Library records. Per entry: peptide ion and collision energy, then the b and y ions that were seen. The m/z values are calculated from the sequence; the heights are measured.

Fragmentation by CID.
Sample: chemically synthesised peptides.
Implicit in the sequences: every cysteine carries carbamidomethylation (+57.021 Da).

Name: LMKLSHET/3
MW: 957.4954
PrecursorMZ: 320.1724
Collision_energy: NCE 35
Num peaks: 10
120.066 3 y_1
245.132 3 b_2
293.645 2 y_5^2
355.705 4 b_6^2
357.693 16 y_6^2
373.227 2 b_3
420.226 8 b_7^2
423.213 100 y_7^2
473.199 2 y_4
586.283 4 y_5

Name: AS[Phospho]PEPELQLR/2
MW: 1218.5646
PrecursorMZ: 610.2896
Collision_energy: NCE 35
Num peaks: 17
239.043 6 b_2
288.203 5 y_2
378.224 3 y_6^2
416.262 10 y_3
442.745 1 y_7^2
465.138 31 b_4
491.272 100 y_8^2
529.346 7 y_4
574.771 6 y_9^2
658.388 2 y_5
691.233 2 b_6
755.441 86 y_6
804.318 3 b_7
884.484 3 y_7
932.376 1 b_8
981.536 10 y_8
1045.460 2 b_9

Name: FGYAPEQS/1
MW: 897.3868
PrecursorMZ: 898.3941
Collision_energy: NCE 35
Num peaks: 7
439.198 2 b_4
460.204 100 y_4
531.241 18 y_5
665.293 8 b_6
694.304 6 y_6
751.326 7 y_7
793.352 23 b_7

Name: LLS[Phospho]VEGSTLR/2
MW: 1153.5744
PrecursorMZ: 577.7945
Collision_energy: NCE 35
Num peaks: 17
175.119 5 y_1
227.175 28 b_2
288.203 7 y_2
331.677 1 y_6^2
389.251 14 y_3
394.174 18 b_3
464.710 4 y_8^2
476.283 14 y_4
493.242 4 b_4
521.252 17 y_9^2
533.304 79 y_5
622.285 17 b_5
662.347 100 y_6
679.306 5 b_6
761.415 27 y_7
766.338 3 b_7
928.414 79 y_8